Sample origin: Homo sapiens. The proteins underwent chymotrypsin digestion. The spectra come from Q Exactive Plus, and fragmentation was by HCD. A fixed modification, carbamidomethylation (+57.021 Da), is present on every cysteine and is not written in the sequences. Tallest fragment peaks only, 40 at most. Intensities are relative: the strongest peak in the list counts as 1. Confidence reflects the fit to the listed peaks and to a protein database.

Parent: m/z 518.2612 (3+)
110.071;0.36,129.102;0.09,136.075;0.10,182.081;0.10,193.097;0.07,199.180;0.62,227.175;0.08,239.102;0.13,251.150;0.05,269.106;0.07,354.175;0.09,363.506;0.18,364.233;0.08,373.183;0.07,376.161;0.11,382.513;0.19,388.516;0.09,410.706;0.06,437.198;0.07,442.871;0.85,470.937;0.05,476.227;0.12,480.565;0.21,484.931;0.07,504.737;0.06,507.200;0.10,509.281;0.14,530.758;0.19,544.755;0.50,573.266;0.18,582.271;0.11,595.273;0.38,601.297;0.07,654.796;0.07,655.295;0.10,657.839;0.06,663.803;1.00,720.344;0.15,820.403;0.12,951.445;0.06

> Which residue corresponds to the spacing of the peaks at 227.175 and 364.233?
Taking the difference yields 137.058, in agreement with histidine (H), residue mass 137.059.

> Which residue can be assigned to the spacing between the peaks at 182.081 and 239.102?
Measured gap 57.021 versus residue mass 57.021: a match to glycine (G).

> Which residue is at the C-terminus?
Y = tyrosine.

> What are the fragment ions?
182.081 = y1 +Y, 239.102 = y2 +G, 376.161 = y3 +H, 507.200 = y4 +M, 595.273 = y10++, 663.803 = y11++ +H, 442.871 = y11+++, 720.344 = y12++ +I, 480.565 = y12+++, 227.175 = b2 +II, 364.233 = b3 +H, 657.839 = b11++, 654.796 = y11-H2O++, 655.295 = y11-NH3++, 199.180 = a2, 251.150 = internal IH, 269.106 = internal MH, 110.071 = imm. H, 136.075 = imm. Y

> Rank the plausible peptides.
IIHGRPEKDMHGY (confidence 0.99)